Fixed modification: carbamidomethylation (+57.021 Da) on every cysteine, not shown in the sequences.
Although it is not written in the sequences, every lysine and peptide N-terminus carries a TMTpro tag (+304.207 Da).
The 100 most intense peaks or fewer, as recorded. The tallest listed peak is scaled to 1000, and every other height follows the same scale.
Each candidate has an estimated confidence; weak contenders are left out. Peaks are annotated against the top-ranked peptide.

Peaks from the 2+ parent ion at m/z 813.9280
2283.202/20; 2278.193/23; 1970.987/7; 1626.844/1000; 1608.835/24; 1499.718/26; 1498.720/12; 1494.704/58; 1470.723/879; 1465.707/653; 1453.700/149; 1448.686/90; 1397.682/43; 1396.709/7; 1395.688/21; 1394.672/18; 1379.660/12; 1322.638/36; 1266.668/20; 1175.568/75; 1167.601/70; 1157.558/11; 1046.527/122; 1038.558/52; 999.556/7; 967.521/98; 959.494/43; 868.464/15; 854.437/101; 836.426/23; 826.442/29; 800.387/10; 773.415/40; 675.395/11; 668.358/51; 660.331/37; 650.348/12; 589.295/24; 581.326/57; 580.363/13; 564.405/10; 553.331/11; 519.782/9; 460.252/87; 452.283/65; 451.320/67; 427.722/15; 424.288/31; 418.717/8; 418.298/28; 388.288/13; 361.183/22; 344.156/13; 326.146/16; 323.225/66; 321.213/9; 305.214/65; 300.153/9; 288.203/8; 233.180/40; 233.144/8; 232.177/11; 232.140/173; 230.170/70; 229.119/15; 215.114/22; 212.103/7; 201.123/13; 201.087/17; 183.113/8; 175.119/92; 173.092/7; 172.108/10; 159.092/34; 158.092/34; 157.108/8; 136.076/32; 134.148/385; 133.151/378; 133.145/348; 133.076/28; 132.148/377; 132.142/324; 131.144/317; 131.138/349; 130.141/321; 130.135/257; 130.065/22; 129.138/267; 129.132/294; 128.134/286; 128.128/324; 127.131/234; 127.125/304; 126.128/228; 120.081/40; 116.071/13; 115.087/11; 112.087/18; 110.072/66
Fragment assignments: 112.087 R-NH3 immonium | 120.081 F immonium | 126.128 reporter ion | 127.125 reporter ion | 127.131 reporter ion | 128.128 reporter ion | 128.134 reporter ion | 129.132 reporter ion | 129.138 reporter ion | 130.135 reporter ion | 130.141 reporter ion | 131.138 reporter ion | 131.144 reporter ion | 132.142 reporter ion | 132.148 reporter ion | 133.145 reporter ion | 133.151 reporter ion | 134.148 reporter ion | 157.108 y1-H2O+ | 158.092 y1-NH3+ | 159.092 W immonium | 175.119 y1+ | 215.114 y2-NH3+ | 232.140 y2+ | 233.144 y2+ 13C | 300.153 int(AEV) | 305.214 tag ion | 344.156 y3-NH3+ | 361.183 y3+ | 424.288 a1+ | 452.283 b1+ | 460.252 y4+ | 553.331 a2+ | 581.326 b2+ | 589.295 y5+ | 650.348 b3-H2O+ | 660.331 y6+ | 668.358 b3+ | 773.415 y7+ | 826.442 a4+ | 836.426 b4-H2O+ | 854.437 b4+ | 959.494 y8+ | 967.521 b5+ | 1038.558 b6+ | 1046.527 y9+ | 1157.558 y10-H2O+ | 1167.601 b7+ | 1175.568 y10+ | 1266.668 b8+ | 1626.844 parent+
Candidate sequences:
* FESWLAEVEGR (confidence 0.99)
Molecular formula: C68[13C]7H112N16[15N]2O22
Calculated monoisotopic mass: 1625.8374 Da
Share of listed intensity explained: 73%
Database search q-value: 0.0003
Protein match: Formin-binding protein 1 isoform X1 (FNBP1, A0A9F5IHB8)
Residues: 479-489

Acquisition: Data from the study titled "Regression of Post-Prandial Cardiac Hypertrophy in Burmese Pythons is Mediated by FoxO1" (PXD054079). Species of origin: Python bivittatus. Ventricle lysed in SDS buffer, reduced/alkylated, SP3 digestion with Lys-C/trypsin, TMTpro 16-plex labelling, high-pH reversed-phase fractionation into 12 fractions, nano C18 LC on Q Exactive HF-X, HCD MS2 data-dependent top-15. Conditions of this sample: material: heart ventricle tissue; mixed: pooled feeding timepoints (TMT multiplex). Cleavage enzyme: trypsin. The data come from Q Exactive HF-X. Fragment m/z values are singly charged equivalents where a charge could be assigned, and as recorded otherwise.